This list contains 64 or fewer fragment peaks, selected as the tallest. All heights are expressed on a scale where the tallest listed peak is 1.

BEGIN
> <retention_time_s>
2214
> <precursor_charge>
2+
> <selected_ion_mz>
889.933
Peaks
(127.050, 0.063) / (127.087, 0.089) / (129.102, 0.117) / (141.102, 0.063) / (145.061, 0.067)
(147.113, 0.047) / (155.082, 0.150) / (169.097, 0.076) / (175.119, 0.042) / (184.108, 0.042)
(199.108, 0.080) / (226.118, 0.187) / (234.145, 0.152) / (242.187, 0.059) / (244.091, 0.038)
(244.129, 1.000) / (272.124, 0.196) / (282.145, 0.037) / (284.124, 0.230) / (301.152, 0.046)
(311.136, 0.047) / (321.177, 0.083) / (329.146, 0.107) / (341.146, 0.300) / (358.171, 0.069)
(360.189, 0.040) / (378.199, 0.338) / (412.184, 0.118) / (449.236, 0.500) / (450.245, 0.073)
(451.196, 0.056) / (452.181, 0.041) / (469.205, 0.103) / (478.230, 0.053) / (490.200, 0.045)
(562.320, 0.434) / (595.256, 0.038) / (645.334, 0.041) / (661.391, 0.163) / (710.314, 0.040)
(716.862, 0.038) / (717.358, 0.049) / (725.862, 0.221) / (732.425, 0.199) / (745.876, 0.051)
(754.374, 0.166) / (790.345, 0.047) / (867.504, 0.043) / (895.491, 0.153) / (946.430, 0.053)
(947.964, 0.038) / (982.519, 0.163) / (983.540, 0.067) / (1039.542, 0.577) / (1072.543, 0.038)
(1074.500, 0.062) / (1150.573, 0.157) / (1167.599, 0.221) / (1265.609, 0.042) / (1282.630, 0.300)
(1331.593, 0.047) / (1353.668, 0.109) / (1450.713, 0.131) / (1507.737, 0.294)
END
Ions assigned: 147.113 (y(1)); 234.145 (y(2)); 321.177 (y(3)); 378.199 (y(4)); 449.236 (y(5)); 562.320 (y(6)); 661.391 (y(7)); 732.425 (y(8)); 895.491 (y(9)); 982.519 (y(10)); 1039.542 (y(11)); 1167.599 (y(12)); 1282.630 (y(13)); 1353.668 (y(14)); 1450.713 (y(15)); 725.862 (y(15)(2+)); 1507.737 (y(16)); 754.374 (y(16)(2+)); 272.124 (b(2)); 329.146 (b(3)); 129.102 (y(1)-H2O); 360.189 (y(4)-H2O); 1150.573 (y(12)-NH3); 1265.609 (y(13)-NH3); 716.862 (y(15)-H2O(2+)); 311.136 (b(3)-H2O); 145.061 (a(1)); 244.129 (a(2)); 301.152 (a(3)); 127.087 (int. GP-CO); 141.102 (int. PA-CO); 155.082 (int. GP); 169.097 (int. PA); 226.118 (int. GPA); 244.091 (int. DQ); 284.124 (int. PAD); 341.146 (int. GPAD); 412.184 (int. PADQ); 469.205 (int. PADQG); 717.358 (y(15)-H2O(2+) iso1)
Top hit: [+57.0215]-DVGPADQGSYAVIAGSSK 0.45; else D[+57.0215]VGPADQGSYAVIAGSSK 0.15; else something unlisted 0.40
The doubt is over which residue is modified.
Observed mass: 1777.851 Da

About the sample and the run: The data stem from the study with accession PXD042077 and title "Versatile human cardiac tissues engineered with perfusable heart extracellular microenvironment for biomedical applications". Organism(s): Sus scrofa domesticus. Conditions of this sample: material: decellularized heart extracellular matrix hydrogel. Peptides were generated by digestion with trypsin. Data were collected with HCD fragmentation on Q Exactive HF.